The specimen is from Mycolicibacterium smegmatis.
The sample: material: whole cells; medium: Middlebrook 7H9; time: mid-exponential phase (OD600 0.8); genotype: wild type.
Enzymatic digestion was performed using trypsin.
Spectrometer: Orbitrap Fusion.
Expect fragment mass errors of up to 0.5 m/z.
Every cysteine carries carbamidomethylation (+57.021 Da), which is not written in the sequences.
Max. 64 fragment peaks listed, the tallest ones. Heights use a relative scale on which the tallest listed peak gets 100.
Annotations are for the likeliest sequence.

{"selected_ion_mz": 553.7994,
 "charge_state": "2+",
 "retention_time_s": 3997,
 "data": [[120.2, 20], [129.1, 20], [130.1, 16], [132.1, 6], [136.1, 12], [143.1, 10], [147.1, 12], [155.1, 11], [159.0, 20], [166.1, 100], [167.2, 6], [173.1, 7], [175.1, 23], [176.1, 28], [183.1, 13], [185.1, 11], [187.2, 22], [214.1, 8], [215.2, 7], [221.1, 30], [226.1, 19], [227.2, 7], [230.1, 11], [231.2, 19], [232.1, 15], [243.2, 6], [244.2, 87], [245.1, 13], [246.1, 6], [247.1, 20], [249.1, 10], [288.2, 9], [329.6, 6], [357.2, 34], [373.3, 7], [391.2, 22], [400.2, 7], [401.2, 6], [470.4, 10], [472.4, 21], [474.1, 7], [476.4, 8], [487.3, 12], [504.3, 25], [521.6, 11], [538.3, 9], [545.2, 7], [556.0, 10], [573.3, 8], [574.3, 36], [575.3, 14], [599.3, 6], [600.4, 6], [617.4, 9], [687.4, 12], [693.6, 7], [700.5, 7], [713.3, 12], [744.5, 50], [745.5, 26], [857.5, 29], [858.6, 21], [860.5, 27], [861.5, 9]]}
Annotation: 120.2 = immonium F | 129.1 = y1-H2O | 147.1 = y1 | 226.1 = y2-H2O | 244.2 = y2 | 247.1 = b2 | 357.2 = y3 | 470.4 = y4 | 504.3 = y8++ | 599.3 = y5 | 713.3 = y6 | 860.5 = y7 | 861.5 = y7 M+1
Proposed peptide: VM(+15.99)FNELLPK, 0.99
Calculated mass: 1105.5842 Da | Share of listed intensity explained: 28% | Cleavages seen: 8 of 8 | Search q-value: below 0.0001 | Protein: DNA-directed RNA polymerase subunit beta' (rpoC, A0QS66) | Protein positions: 670-678 | Species: Mycolicibacterium smegmatis | Measured neutral mass: 1105.584 Da | Order not fixed by the main ion series: none